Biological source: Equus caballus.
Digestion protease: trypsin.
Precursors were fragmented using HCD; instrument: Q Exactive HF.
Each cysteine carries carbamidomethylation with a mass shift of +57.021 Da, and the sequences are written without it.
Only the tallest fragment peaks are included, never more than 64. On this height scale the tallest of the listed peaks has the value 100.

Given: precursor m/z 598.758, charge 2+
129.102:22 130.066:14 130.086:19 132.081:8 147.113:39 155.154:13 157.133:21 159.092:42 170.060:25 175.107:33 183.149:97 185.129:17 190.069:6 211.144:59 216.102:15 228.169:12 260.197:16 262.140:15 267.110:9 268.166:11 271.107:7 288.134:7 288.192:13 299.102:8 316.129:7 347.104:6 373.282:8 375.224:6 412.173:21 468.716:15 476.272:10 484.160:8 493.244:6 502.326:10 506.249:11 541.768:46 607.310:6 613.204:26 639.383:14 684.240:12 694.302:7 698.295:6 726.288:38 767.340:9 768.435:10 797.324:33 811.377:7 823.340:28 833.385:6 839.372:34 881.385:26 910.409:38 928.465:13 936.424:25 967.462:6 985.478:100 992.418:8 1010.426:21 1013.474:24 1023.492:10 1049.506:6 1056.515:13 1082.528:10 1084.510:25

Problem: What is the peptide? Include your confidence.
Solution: WENCMTIDK
Confidence: 0.99

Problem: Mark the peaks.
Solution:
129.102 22 y1-H2O
130.066 14 n/a
130.086 19 y1-NH3
132.081 8 n/a
147.113 39 y1
155.154 13 n/a
157.133 21 n/a
159.092 42 W immonium
170.060 25 n/a
175.107 33 n/a
183.149 97 n/a
185.129 17 n/a
190.069 6 n/a
211.144 59 n/a
216.102 15 n/a
228.169 12 n/a
260.197 16 n/a
262.140 15 y2
267.110 9 n/a
268.166 11 n/a
271.107 7 n/a
288.134 7 a2
288.192 13 n/a
299.102 8 n/a
316.129 7 b2
347.104 6 n/a
373.282 8 n/a
375.224 6 y3
412.173 21 n/a
468.716 15 n/a
476.272 10 y4
484.160 8 n/a
493.244 6 n/a
502.326 10 n/a
506.249 11 n/a
541.768 46 n/a
607.310 6 y5
613.204 26 n/a
639.383 14 n/a
684.240 12 n/a
694.302 7 n/a
698.295 6 n/a
726.288 38 n/a
767.340 9 y6
768.435 10 n/a
797.324 33 n/a
811.377 7 n/a
823.340 28 n/a
833.385 6 n/a
839.372 34 n/a
881.385 26 y7
910.409 38 n/a
928.465 13 n/a
936.424 25 n/a
967.462 6 n/a
985.478 100 n/a
992.418 8 y8-H2O
1010.426 21 y8
1013.474 24 n/a
1023.492 10 n/a
1049.506 6 n/a
1056.515 13 n/a
1082.528 10 n/a
1084.510 25 n/a

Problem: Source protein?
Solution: Tissue alpha-L-fucosidase (FUCA2, A0A9L0RV42), residues 352 to 360 (other genes whose proteins hold it: 1).